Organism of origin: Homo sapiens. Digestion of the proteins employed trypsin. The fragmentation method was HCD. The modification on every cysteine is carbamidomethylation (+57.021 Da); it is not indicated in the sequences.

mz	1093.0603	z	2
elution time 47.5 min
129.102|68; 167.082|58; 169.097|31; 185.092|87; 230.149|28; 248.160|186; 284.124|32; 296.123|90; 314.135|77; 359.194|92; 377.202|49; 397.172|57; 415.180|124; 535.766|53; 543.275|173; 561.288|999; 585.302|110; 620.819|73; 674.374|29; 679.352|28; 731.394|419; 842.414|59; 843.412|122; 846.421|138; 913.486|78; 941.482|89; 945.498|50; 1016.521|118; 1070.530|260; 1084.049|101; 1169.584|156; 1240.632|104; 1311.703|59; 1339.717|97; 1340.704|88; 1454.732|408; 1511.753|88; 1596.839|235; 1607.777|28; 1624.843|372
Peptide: (pyro)-QPRINSYVEVAVDGLPSETK
Confidence: confident, 99%
PTMs: cyclisation to pyroglutamate on the N-terminus | Chemical formula: C96H153N25O33 | Monoisotopic mass: 2184.1063 Da | Error: -0.1 ppm | Explained intensity: 93% | Backbone bonds with an ion: 12 of 19 | From protein: NEDD4-like E3 ubiquitin-protein ligase WWP2 (WWP2, O00308) | Order taken from the database: Q1-S6, P16-S17, T19-K20
Ions assigned:
129.102|68 y1-H2O; 167.082|58 int PS-H2O; 169.097|31 n/a; 185.092|87 int PS; 230.149|28 y2-H2O; 248.160|186 y2; 284.124|32 n/a; 296.123|90 int PSE-H2O; 314.135|77 int PSE; 359.194|92 y3-H2O; 377.202|49 y3; 397.172|57 n/a; 415.180|124 int PSET; 535.766|53 n/a; 543.275|173 y5-H2O; 561.288|999 y5; 585.302|110 b10^2+; 620.819|73 b11^2+; 674.374|29 y6; 679.352|28 b6; 731.394|419 y7; 842.414|59 b7; 843.412|122 n/a; 846.421|138 y8; 913.486|78 a8; 941.482|89 b8; 945.498|50 y9; 1016.521|118 y10; 1070.530|260 b9; 1084.049|101 p-H2O^2+; 1169.584|156 b10; 1240.632|104 b11; 1311.703|59 a12; 1339.717|97 b12; 1340.704|88 n/a; 1454.732|408 b13; 1511.753|88 b14; 1596.839|235 a15; 1607.777|28 n/a; 1624.843|372 b15